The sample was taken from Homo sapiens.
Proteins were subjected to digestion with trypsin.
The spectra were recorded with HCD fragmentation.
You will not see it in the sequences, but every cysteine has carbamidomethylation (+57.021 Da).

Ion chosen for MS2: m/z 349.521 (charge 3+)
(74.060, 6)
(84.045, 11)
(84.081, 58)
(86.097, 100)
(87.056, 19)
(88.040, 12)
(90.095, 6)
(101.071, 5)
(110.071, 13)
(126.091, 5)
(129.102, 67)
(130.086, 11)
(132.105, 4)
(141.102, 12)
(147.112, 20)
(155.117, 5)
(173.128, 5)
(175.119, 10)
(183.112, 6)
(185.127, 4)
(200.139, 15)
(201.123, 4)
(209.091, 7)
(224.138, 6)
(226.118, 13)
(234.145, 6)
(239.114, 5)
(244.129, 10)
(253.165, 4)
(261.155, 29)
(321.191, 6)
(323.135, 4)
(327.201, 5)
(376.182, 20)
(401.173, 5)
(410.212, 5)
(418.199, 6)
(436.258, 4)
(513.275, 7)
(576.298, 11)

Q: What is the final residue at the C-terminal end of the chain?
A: Lysine, i.e. K.

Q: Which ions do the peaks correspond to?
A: 74.060 (y1 2+) | 84.081 (imm(K-NH3)) | 86.097 (imm(L/I)) | 87.056 (a1) | 88.040 (imm(D)) | 129.102 (y1-H2O) | 130.086 (y1-NH3) | 147.112 (y1) | 173.128 (internal SI-CO) | 183.112 (internal SI-H2O) | 200.139 (a2) | 201.123 (internal SI) | 244.129 (y2-NH3) | 261.155 (y2) | 376.182 (y3) | 410.212 (y7 2+) | 576.298 (y5)

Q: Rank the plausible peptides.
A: NLDKSIDNK
Reliability: almost certain, 99%

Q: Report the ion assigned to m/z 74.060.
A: You are looking at y1 2+ at m/z 74.060, which corresponds to the last residue (K), charge 2+.